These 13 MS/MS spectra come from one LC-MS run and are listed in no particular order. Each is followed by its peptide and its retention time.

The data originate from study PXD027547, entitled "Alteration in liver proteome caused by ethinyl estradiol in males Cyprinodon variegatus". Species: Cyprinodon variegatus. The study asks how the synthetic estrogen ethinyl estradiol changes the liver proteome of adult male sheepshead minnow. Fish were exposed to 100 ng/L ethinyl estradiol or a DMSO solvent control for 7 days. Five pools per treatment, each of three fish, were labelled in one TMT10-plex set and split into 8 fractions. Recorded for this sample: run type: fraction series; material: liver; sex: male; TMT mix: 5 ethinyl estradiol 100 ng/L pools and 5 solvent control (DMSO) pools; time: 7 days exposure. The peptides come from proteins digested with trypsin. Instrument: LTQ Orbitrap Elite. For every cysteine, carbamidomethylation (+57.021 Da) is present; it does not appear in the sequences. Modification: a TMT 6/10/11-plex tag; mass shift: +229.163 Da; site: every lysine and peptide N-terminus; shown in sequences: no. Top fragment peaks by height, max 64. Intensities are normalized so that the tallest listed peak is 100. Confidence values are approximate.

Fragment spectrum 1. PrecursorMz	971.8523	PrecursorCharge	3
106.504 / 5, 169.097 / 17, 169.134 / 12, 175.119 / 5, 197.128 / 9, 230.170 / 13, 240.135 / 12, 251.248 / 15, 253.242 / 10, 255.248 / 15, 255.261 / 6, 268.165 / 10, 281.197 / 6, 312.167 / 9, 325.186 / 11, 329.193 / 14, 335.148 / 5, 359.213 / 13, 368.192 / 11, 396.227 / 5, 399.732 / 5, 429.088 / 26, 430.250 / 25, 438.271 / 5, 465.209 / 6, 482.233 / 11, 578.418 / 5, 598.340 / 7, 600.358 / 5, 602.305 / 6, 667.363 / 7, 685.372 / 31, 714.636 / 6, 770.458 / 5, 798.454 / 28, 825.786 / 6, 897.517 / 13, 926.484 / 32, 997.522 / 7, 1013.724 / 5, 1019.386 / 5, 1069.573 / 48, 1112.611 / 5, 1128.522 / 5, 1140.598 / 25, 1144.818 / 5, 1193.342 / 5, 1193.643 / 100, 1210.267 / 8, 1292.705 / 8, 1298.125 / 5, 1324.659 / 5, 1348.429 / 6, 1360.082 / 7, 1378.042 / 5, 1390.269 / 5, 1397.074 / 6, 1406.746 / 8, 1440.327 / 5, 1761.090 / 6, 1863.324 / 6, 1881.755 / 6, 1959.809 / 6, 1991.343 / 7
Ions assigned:
y1	175.12
y3	329.19
y5	602.31
y8	926.48
y9	997.52
y11	1193.64
y12	1292.71
y13	1406.75
b1	359.21
b2	430.25
b4	598.34
b5	685.37
b6	798.45
b7	897.52
b9	1069.57
b10	1140.60
y3-NH3	312.17
b5-H2O	667.36
a6	770.46
a10	1112.61
internal AP	169.10
internal VP-CO	169.13
internal VP	197.13
internal APA	240.14
internal PVA	268.17
internal PVQ	325.19
internal PAAQ	368.19
internal PVQL	438.27
internal PAAQN	482.23
intact tag	230.17
Candidate: EAPASIVGDAPAAQNVPVAPVQLCPGR
Confidence in the match: secure
Other possibilities: none in contention
Elution time: 138.8 minutes

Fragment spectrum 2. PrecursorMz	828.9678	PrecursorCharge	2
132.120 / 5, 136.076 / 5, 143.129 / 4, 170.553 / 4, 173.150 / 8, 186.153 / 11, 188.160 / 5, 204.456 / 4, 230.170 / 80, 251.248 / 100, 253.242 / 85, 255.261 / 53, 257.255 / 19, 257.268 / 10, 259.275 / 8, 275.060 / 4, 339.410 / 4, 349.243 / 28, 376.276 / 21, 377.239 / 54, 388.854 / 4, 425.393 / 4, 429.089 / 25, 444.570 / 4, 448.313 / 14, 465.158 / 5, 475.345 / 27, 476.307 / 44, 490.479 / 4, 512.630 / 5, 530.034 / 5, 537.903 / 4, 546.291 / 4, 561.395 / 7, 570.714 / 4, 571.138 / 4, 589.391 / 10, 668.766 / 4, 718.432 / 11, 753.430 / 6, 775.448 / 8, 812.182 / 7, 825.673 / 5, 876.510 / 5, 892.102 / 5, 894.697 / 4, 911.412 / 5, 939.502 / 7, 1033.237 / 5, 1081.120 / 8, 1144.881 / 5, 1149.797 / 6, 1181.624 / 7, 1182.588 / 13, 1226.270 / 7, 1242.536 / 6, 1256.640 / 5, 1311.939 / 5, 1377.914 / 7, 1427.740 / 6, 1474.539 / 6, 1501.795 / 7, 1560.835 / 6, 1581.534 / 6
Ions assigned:
y1	376.28
y2	475.35
y4	753.43
y6	939.50
y8	1181.62
b1	377.24
b2	476.31
b3	589.39
b4	718.43
b5	775.45
b8	1182.59
a1	349.24
a2	448.31
a3	561.40
internal GEYD	465.16
imm. Y	136.08
intact tag	230.17
Candidate: FVIEGEYDVK
Confidence in the match: secure
Other possibilities: none in contention
Elution time: 128.9 minutes

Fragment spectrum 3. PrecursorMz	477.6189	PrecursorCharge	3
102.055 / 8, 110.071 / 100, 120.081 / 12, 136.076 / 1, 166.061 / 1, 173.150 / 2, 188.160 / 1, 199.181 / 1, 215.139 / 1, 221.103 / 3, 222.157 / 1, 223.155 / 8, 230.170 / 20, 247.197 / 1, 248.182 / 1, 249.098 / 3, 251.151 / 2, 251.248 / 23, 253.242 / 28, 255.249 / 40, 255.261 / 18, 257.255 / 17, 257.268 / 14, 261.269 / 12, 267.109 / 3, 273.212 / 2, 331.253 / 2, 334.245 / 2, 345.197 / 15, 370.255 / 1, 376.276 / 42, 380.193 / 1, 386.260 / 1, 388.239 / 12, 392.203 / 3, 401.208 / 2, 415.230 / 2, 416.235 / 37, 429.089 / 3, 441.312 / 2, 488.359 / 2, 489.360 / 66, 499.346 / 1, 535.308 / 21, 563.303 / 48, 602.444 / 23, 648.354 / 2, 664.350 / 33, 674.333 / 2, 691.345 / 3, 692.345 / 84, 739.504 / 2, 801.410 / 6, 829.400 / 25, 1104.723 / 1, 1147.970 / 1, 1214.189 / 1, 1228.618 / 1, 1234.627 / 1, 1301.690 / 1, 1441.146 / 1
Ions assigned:
y1	376.28
y2	489.36
y3	602.44
y4	739.50
y4++	370.26
b1	345.20
b2	416.24
b3	563.30
b4	692.35
b5	829.40
b4-H2O	674.33
a2	388.24
a3	535.31
a4	664.35
a5	801.41
internal HI-CO	223.16
internal EH-H2O	249.10
internal HI	251.15
internal EH	267.11
internal EHI	380.19
imm. E	102.06
imm. H	110.07
imm. F	120.08
intact tag	230.17
Candidate: DAFEHIIK
Confidence in the match: secure
Other possibilities: none in contention
Elution time: 99.2 minutes

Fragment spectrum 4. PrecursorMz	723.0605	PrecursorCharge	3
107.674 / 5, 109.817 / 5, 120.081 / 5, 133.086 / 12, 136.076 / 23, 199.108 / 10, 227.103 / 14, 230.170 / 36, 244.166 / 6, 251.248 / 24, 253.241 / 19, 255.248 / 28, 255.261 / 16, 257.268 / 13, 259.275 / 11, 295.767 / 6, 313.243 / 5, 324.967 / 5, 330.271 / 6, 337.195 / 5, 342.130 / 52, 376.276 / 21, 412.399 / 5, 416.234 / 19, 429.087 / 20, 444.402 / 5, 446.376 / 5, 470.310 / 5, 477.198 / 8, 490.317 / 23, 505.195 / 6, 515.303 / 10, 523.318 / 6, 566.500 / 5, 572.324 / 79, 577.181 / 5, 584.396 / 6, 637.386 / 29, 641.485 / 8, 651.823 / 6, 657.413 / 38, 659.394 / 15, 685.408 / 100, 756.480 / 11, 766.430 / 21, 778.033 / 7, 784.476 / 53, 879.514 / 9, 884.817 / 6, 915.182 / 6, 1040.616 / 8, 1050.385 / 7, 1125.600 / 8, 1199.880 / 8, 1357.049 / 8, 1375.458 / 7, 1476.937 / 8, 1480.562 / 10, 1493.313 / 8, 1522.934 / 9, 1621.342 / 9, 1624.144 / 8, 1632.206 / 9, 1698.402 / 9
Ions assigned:
y1	376.28
y2	490.32
y3	637.39
y4	766.43
y5	879.51
b2	416.23
b3	515.30
b4	572.32
b5	685.41
b6	784.48
b9	1125.60
a5	657.41
a6	756.48
internal PE-CO	199.11
internal PE	227.10
internal PED	342.13
internal PEDY	505.20
imm. F	120.08
imm. Y	136.08
intact tag	230.17
Candidate: GEVGLVPEDYIEFNK
Confidence in the match: secure
Other possibilities: none in contention
Elution time: 153.3 minutes

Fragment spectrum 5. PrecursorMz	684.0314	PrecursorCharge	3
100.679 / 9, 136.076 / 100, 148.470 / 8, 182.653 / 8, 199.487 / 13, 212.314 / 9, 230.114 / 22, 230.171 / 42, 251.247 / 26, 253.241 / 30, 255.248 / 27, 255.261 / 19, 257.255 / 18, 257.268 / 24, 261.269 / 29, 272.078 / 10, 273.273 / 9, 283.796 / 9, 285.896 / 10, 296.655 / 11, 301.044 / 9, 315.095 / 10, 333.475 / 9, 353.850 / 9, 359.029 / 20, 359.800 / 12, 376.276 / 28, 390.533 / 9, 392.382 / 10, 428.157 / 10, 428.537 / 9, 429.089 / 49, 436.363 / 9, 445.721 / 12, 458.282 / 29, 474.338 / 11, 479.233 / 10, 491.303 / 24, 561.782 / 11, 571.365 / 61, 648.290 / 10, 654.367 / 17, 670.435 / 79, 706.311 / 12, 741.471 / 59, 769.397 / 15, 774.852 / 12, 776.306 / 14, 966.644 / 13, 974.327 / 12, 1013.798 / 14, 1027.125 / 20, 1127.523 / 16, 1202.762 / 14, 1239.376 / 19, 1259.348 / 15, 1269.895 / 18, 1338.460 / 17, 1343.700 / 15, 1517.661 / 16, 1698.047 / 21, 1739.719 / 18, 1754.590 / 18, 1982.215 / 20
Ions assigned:
y1	376.28
y2	491.30
y3	654.37
y4	769.40
b2	458.28
b3	571.37
b4	670.44
b5	741.47
imm. Y	136.08
intact tag	230.17
Candidate: DLLVAYYDVDYDK
Confidence in the match: secure
Other possibilities: none in contention
Elution time: 157.6 minutes

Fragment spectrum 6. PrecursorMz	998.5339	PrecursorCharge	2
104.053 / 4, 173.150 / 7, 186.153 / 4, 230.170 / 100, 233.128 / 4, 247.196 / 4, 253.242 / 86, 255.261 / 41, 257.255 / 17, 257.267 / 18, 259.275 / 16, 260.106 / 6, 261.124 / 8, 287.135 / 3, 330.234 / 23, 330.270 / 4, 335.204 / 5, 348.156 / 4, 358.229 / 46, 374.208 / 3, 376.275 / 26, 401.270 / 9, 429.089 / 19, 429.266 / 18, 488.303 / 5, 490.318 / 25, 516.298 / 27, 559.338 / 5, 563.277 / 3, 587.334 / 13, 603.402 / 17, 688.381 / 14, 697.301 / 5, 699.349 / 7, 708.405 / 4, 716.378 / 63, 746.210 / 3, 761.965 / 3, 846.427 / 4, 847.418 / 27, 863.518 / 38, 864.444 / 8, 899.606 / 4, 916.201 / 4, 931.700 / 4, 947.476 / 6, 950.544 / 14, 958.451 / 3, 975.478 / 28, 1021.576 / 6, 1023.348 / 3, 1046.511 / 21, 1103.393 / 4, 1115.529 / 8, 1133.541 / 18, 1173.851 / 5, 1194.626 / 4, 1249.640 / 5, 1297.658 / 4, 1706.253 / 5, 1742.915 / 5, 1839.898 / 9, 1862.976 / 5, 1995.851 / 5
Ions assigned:
y1	376.28
y2	490.32
y3	603.40
y5	863.52
y6	950.54
b1	358.23
b2	429.27
b3	516.30
b4	587.33
b5	716.38
b6	847.42
b7	975.48
b8	1046.51
b9	1133.54
b5-NH3	699.35
b7-NH3	958.45
b9-H2O	1115.53
a1	330.23
a2	401.27
a3	488.30
a4	559.34
a5	688.38
a7	947.48
internal PY-CO	233.13
internal MQ	260.11
internal PY	261.12
internal QAS	287.14
internal SPY	348.16
internal PYL	374.21
imm. M	104.05
intact tag	230.17
Candidate: QASAEMQASPYLNK
Confidence in the match: secure
Other possibilities: none in contention
Elution time: 98.9 minutes

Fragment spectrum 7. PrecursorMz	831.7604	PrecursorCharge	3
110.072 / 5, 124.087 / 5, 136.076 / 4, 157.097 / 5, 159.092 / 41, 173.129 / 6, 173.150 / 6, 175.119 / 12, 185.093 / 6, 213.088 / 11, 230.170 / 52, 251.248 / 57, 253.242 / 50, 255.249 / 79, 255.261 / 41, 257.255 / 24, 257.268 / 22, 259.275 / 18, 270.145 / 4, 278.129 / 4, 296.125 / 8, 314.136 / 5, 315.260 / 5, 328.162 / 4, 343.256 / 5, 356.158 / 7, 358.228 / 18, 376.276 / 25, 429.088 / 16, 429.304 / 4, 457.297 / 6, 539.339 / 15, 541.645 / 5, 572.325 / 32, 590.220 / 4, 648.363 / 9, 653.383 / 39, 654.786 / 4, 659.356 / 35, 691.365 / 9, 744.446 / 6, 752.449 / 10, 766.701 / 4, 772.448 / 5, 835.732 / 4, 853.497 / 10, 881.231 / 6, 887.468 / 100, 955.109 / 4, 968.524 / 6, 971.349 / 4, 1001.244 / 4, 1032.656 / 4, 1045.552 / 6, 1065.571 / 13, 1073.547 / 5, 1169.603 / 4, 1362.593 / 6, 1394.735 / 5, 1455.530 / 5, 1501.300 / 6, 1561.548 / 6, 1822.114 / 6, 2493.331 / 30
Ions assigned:
y1	376.28
y2	539.34
y3	653.38
y4	752.45
y5	853.50
y6	968.52
y7	1065.57
b1	358.23
b2	457.30
b3	572.33
b4	659.36
b5	772.45
b6	887.47
b7	1073.55
a2	429.30
a5	744.45
a7	1045.55
internal PDT-H2O	296.13
internal PDT	314.14
internal PSGN	356.16
imm. Y	136.08
imm. W	159.09
intact tag	230.17
Candidate: QVDSIDWPSGNPDTVNYK
Confidence in the match: secure
Other possibilities: none in contention
Elution time: 129.6 minutes

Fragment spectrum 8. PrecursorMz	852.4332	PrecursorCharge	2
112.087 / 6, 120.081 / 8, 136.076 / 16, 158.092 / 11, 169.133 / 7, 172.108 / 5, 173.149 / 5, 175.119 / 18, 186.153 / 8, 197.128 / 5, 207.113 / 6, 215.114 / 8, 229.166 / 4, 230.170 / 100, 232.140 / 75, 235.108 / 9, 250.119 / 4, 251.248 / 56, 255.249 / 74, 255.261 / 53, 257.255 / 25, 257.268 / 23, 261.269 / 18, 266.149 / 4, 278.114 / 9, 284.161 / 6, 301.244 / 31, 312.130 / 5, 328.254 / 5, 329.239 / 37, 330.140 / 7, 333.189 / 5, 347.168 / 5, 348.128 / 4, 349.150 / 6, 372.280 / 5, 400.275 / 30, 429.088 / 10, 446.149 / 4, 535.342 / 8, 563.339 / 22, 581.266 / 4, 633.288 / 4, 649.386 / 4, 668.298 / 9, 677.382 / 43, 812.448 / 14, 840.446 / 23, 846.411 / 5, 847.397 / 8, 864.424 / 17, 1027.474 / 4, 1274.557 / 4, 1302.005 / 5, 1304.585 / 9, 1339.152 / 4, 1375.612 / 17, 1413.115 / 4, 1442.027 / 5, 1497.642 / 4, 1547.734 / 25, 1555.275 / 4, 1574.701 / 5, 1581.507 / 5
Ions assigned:
y1	175.12
y2	232.14
y3	347.17
y5	581.27
y6	668.30
y8	864.42
y9	1027.47
y11	1304.59
b1	329.24
b2	400.28
b3	563.34
b4	677.38
b5	840.45
y1-NH3	158.09
y2-NH3	215.11
y3-NH3	330.14
y8-H2O	846.41
y8-NH3	847.40
a1	301.24
a2	372.28
a3	535.34
a4	649.39
a5	812.45
internal PV-CO	169.13
internal PV	197.13
internal AY-CO	207.11
internal AY	235.11
internal YN-CO	250.12
internal PVS-H2O	266.15
internal YN	278.11
internal PVS	284.16
internal AYN	349.15
internal PVSSFD	633.29
imm. R-NH3	112.09
imm. F	120.08
imm. Y	136.08
intact tag	230.17
Candidate: VAYNYPVSSFDGR
Confidence in the match: secure
Other possibilities: none in contention
Elution time: 113.0 minutes

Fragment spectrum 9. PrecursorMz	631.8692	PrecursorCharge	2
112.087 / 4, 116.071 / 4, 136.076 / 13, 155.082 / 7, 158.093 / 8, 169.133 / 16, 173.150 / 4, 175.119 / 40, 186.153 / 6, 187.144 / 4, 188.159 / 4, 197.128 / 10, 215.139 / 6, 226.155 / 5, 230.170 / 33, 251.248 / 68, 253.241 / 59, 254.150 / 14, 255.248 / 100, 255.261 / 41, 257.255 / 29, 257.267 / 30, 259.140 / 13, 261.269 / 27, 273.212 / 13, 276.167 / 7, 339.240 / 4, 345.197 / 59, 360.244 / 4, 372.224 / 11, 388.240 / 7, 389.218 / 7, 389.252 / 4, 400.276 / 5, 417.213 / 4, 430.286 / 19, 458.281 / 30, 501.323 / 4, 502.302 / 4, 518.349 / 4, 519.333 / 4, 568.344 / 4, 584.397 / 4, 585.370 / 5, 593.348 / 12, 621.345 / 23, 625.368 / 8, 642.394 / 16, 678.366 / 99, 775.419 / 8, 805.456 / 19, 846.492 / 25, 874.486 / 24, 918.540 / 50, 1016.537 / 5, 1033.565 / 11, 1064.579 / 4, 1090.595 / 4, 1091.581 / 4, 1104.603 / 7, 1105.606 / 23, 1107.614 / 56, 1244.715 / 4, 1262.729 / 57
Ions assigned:
y1	175.12
y2	276.17
y3	389.25
y5	585.37
y6	642.39
y7	805.46
y8	918.54
b1	345.20
b2	458.28
b3	621.35
b4	678.37
b5	775.42
b6	874.49
y1-NH3	158.09
y2-NH3	259.14
y3-NH3	372.22
y5-NH3	568.34
y6-NH3	625.37
a2	430.29
a3	593.35
a6	846.49
parent	1262.73
internal GPV	254.15
internal YGPV	417.21
imm. R-NH3	112.09
imm. Y	136.08
intact tag	230.17
Candidate: DIYGPVLTR
Confidence in the match: secure
Other possibilities: none in contention
Elution time: 104.1 minutes

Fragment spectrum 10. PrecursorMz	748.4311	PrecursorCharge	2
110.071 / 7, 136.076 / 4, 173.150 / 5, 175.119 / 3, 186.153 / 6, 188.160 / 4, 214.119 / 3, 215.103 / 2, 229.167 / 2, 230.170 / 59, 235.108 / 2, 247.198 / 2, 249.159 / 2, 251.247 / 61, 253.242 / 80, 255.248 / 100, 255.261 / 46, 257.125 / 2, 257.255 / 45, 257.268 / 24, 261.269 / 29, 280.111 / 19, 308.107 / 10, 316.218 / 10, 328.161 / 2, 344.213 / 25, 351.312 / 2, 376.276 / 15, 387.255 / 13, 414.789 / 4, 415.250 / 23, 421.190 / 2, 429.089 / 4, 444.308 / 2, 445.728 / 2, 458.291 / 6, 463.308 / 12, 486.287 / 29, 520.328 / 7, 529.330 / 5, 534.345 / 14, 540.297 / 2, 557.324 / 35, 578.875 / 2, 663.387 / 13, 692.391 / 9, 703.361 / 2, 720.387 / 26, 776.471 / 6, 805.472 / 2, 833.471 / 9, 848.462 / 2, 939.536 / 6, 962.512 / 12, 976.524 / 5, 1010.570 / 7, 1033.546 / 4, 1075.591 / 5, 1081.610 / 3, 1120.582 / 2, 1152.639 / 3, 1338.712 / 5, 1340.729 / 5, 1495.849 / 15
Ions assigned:
y1	376.28
y2	463.31
y3	534.35
y4	663.39
y5	776.47
y6	939.54
y7	1010.57
y8	1081.61
y9	1152.64
b1	344.21
b2	415.25
b3	486.29
b4	557.32
b5	720.39
b6	833.47
b7	962.51
b8	1033.55
b9	1120.58
b4-NH3	540.30
b5-NH3	703.36
a1	316.22
a2	387.26
a3	458.29
a4	529.33
a5	692.39
a6	805.47
parent	1495.85
internal AAA	214.12
imm. Y	136.08
intact tag	230.17
Candidate: NAAAYIEASK
Confidence in the match: secure
Other possibilities: none in contention
Elution time: 95.6 minutes

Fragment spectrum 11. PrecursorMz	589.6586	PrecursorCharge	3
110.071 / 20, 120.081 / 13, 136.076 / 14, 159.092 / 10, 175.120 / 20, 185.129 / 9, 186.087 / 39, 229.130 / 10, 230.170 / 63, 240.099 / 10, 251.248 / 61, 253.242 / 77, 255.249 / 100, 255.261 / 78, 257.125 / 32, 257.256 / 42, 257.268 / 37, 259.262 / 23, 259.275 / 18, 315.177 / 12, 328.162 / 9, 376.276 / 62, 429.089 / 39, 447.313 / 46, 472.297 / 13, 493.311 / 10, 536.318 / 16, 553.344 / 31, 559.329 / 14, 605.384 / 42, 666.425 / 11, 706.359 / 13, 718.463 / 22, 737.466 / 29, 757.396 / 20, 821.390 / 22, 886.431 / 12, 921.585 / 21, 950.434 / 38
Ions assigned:
y1	376.28
y2	447.31
y4	605.38
y5	718.46
b2	472.30
b3	559.33
b4	706.36
b5	821.39
b6	950.43
b5-CH4SO	757.40
b6-CH4SO	886.43
intact tag	230.17
Candidate: EISM[+15.9949]DEVISAAK
Confidence in the match: secure
Other possibilities: none in contention
Elution time: 103.9 minutes

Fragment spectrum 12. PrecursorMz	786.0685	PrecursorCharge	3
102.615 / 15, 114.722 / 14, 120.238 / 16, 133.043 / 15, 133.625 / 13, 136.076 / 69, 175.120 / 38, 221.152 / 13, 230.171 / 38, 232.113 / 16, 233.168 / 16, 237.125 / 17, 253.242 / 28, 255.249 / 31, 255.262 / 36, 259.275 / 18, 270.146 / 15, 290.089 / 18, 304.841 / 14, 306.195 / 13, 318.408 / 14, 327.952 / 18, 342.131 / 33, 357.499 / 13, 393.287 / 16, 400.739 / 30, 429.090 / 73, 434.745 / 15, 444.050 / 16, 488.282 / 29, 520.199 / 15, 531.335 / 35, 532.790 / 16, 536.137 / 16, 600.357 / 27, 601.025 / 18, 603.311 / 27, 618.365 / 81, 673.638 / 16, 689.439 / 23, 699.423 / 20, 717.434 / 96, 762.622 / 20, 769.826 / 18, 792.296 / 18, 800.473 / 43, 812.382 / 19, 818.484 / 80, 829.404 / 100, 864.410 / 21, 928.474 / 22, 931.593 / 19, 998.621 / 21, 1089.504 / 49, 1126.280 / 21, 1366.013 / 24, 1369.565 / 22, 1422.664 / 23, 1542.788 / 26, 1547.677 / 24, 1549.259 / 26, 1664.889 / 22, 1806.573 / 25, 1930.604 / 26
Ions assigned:
y1	175.12
y4	488.28
y5	603.31
y7	829.40
y8	928.47
b3	531.34
b4	618.37
b5	717.43
b6	818.48
y7-NH3	812.38
b4-H2O	600.36
b5-H2O	699.42
b6-H2O	800.47
a5	689.44
internal PED	342.13
imm. C(cam)	133.04
imm. Y	136.08
intact tag	230.17
Candidate: SLTSVTYSSLCVPEDIAER
Confidence in the match: secure
Other possibilities: none in contention
Elution time: 142.6 minutes

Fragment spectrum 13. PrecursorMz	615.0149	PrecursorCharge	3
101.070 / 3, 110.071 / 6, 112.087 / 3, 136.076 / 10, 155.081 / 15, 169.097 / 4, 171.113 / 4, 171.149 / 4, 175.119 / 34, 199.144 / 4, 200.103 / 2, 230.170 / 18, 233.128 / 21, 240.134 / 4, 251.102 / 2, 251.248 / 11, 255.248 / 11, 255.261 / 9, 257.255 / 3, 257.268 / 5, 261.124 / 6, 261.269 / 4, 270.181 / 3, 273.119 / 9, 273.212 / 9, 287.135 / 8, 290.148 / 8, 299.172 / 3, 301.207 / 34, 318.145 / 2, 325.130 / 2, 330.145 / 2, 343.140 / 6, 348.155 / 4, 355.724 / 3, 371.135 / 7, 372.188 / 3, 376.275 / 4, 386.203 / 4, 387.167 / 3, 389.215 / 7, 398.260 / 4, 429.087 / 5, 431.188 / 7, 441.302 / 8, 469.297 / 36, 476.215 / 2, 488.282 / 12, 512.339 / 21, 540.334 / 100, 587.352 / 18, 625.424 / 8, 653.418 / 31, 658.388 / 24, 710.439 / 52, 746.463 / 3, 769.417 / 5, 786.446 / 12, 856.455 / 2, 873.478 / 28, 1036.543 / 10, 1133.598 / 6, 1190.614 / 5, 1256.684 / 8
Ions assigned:
y1	175.12
y2	290.15
y3	389.22
y4	488.28
y5	587.35
y6	658.39
y7	786.45
y8	873.48
y9	1036.54
y10	1133.60
y11	1190.61
b1	301.21
b2	398.26
b3	469.30
b4	540.33
b5	653.42
b6	710.44
b11	1256.68
y2-NH3	273.12
y3-NH3	372.19
y7-NH3	769.42
y8-NH3	856.46
a1	273.21
a3	441.30
a4	512.34
a5	625.42
internal GP	155.08
internal PA	169.10
internal IG	171.11
internal VV-CO	171.15
internal VV	199.14
internal QA	200.10
internal PY-CO	233.13
internal PAA	240.13
internal YS	251.10
internal PY	261.12
internal AVV	270.18
internal SQA	287.14
internal QAV	299.17
internal GPY	318.15
internal PYS-H2O	330.15
internal PYS	348.16
internal SQAV	386.20
internal PYSQ	476.22
imm. Q	101.07
imm. R-NH3	112.09
imm. Y	136.08
intact tag	230.17
Candidate: APAAIGPYSQAVVVDR
Confidence in the match: secure
Other possibilities: none in contention
Elution time: 111.6 minutes